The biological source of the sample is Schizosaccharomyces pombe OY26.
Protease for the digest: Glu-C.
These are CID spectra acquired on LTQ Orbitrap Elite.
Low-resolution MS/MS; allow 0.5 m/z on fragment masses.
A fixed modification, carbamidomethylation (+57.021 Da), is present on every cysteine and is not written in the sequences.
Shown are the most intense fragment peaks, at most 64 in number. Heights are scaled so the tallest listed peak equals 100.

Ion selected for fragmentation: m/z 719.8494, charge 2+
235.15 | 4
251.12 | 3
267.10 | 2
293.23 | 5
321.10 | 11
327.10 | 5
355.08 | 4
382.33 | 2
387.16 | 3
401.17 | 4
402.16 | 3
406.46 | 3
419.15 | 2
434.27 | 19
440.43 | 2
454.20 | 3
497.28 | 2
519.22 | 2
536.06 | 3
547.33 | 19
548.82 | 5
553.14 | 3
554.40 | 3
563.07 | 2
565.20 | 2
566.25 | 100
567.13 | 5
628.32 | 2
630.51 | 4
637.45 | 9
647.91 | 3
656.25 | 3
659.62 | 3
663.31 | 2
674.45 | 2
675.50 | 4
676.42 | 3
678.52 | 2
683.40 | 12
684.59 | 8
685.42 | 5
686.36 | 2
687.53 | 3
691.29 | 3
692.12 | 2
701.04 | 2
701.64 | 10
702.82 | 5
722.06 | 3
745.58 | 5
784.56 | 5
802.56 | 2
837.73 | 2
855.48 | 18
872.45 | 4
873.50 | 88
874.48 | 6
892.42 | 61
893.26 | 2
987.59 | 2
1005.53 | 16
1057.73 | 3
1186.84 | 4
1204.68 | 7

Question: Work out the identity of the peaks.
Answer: 235.15 (y2) | 382.33 (y3) | 566.25 (y5) | 637.45 (y6) | 892.42 (y9) | 1005.53 (y10) | 321.10 (b2) | 434.27 (b3) | 547.33 (b4) | 745.58 (b6) | 802.56 (b7) | 873.50 (b8) | 1204.68 (b11) | 987.59 (y10-H2O) | 855.48 (b8-H2O) | 293.23 (a2) | 567.13 (y5 iso1) | 893.26 (y9 iso1)

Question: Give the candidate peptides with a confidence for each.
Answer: [+26.0157]-FM[+15.9949]ILPTGAPSFSE [0.90]

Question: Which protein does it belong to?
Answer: Enolase 1-1 (eno101, P40370), residues 169 to 181.

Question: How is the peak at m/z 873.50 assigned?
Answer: What appears at m/z 873.50 is b8, namely the first 8 residues (FMILPTGA), charge 1+.